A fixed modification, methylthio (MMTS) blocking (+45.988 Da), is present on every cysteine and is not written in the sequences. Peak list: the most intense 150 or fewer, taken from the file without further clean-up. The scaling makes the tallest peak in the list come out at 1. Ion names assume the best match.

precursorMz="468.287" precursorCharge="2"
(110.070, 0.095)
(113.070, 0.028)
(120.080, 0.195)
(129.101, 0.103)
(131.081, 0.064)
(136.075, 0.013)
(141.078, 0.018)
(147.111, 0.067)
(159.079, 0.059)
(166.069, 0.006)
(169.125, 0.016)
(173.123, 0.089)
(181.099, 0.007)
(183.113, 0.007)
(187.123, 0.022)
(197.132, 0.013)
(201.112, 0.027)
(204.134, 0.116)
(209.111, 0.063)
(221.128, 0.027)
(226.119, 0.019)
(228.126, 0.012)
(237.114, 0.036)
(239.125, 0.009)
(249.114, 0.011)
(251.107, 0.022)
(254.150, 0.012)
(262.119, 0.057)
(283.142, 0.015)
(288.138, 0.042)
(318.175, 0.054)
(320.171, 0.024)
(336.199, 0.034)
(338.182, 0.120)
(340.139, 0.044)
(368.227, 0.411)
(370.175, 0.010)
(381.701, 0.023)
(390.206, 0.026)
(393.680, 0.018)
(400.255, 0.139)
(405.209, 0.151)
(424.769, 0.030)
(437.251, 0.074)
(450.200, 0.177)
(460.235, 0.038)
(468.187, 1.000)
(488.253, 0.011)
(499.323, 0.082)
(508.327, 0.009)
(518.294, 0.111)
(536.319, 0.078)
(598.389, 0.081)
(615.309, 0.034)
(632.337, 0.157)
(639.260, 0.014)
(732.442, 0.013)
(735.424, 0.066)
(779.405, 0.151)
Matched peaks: 147.11 y1, 204.13 y2, 400.26 y4, 499.32 y5, 598.39 y6, 368.23 y7^2, 424.77 y8^2, 338.18 b3, 437.25 b4, 536.32 b5, 732.44 b7, 129.10 y1-H2O, 183.11 b2-H2O, 320.17 b3-H2O, 508.33 a5, 254.15 int. PVG, 110.07 Imm-H
Interpretation: SLHVVPVGK
Probability: 99%
Backbone bonds with an ion: 7 of 8 | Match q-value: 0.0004 | Observed mass: 934.559 Da | Cleavage: one end was not made by the enzyme | Order not fixed by the main ion series: P6-V7

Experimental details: Sample organism: Heligmosomoides polygyrus bakeri. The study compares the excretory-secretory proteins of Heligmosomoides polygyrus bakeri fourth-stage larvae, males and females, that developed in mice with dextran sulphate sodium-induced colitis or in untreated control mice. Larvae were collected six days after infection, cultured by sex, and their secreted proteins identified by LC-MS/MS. Experimental condition: material: excretory-secretory products; time: L4 stage (6 days post infection). For digestion, trypsin was used. Mass spectrometer used: LTQ Orbitrap Elite.